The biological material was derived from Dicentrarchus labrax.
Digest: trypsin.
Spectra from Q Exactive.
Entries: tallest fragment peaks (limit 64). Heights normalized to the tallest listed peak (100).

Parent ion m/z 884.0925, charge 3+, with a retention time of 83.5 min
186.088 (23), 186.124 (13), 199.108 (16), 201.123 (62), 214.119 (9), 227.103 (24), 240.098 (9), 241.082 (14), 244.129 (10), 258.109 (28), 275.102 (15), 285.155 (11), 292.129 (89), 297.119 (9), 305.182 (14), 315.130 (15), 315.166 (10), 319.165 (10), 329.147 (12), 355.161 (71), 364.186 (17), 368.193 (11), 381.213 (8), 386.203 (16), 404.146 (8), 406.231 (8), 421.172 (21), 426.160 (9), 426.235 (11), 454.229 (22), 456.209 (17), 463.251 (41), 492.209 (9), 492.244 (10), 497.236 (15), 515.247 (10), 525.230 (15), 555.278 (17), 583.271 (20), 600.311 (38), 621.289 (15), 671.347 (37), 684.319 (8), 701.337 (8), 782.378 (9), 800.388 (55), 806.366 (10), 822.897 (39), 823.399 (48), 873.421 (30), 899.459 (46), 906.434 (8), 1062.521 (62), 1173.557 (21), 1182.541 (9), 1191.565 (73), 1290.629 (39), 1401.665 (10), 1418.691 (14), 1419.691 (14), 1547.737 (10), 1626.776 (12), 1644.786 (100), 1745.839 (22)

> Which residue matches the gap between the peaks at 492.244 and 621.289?
Difference 129.045, in line with glutamate (E) (residue mass 129.043).

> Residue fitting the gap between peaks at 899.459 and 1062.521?
The residue mass of tyrosine (Y) is 163.063, which matches the gap of 163.062.

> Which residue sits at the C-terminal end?
K (lysine).

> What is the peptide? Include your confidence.
SLYQEANVTPEQVEYVEAHGTGTK (high)

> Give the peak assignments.
305.182 is y3, 406.231 is y4, 463.251 is y5, 600.311 is y6, 671.347 is y7, 800.388 is y8, 899.459 is y9, 1062.521 is y10, 1191.565 is y11, 1290.629 is y12, 1418.691 is y13, 1547.737 is y14, 1644.786 is y15, 822.897 is y15^2, 1745.839 is y16, 873.421 is y16^2, 201.123 is b2, 364.186 is b3, 492.244 is b4, 621.289 is b5, 806.366 is b7, 1173.557 is b21^2, 782.378 is y8-H2O, 1401.665 is y13-NH3, 701.337 is y13-NH3^2, 1626.776 is y15-H2O, 186.088 is internal AN, 186.124 is internal NV-CO, 199.108 is internal TP, 214.119 is internal NV, 227.103 is internal PE, 240.098 is internal QE-H2O, 258.109 is internal QE, 285.155 is internal ANV, 292.129 is internal YQ, 297.119 is internal EAN-H2O, 315.130 is internal EAN, 315.166 is internal NVT, 329.147 is internal QEA, 355.161 is internal PEQ, 386.203 is internal ANVT, 421.172 is internal YQE, 454.229 is internal PEQV, 456.209 is internal TPEQ, 492.209 is internal YQEA, 583.271 is internal PEQVE, 823.399 is y15^2 13C, 1419.691 is y13 13C

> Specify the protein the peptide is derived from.
Fatty acid synthase (A0A8C4H7B7), residues 311 to 334; number of other genes with the same peptide: 5.

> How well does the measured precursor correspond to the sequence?
That is an error of -0.1 ppm, since the calculated m/z is 884.0926.